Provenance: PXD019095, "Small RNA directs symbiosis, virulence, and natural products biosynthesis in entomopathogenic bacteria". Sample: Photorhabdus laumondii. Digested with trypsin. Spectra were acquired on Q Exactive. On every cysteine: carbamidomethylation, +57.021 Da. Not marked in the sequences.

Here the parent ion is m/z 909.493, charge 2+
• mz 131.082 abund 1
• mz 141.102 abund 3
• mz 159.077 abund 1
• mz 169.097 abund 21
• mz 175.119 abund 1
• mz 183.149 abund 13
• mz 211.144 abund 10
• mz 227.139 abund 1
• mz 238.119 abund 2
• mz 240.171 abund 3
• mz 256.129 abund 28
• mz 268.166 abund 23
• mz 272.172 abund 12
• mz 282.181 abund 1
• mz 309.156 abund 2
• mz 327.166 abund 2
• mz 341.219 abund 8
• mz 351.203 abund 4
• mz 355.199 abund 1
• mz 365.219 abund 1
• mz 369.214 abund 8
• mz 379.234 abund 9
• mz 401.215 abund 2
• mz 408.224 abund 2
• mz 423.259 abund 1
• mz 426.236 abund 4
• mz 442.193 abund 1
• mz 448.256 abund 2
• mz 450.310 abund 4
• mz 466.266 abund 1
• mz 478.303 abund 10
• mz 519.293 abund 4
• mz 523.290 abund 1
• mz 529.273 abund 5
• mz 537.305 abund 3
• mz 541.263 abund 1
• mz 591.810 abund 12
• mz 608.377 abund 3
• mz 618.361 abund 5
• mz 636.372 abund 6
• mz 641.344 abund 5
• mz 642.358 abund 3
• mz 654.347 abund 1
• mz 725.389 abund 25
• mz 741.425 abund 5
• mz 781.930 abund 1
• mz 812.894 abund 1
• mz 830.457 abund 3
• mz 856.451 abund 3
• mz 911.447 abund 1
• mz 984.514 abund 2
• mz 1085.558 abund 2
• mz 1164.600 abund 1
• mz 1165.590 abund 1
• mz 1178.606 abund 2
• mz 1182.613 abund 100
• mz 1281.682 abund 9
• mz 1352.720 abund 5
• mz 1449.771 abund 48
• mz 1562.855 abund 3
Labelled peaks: y1 175.119, y2 272.172, y3 401.215, y5 529.273, y6 642.358, y7 741.425, y8 856.451, y9 984.514, y10 1085.558, y11 1182.613, y11++ 591.810, y12 1281.682, y12++ 641.344, y13 1352.720, y14 1449.771, y14++ 725.389, y15 1562.855, y15++ 781.930, y16++ 830.457, b2 159.077, b3 256.129, b4 369.214, b5 466.266, b6 537.305, b7 636.372, y11-H2O 1164.600, y11-NH3 1165.590, b3-H2O 238.119, b4-H2O 351.203, b5-H2O 448.256, b6-H2O 519.293, b7-H2O 618.361, a2 131.082, a4 341.219, a7 608.377, AP-CO internal 141.102, AP internal 169.097, PL-CO internal 183.149, PL internal 211.144, PAV internal 268.166, APL internal 282.181, PTQ-H2O internal 309.156, PTQ internal 327.166, PAVP internal 365.219, APLP internal 379.234, VPTQ internal 426.236, PTQD internal 442.193, PLPAV internal 478.303, PTQDV internal 541.263, PTQDVL internal 654.347
ID: SAPLPAVPTQDVLGAEPR
Match confidence: confident, 99%
Theoretical neutral mass: 1816.9683 Da
Explained intensity: 96%
Bond coverage: 15 of 17
Protein's organism: Photorhabdus laumondii
Neutral mass: 1816.971 Da
Order not fixed by the main ion series: S1-A2, G14-A15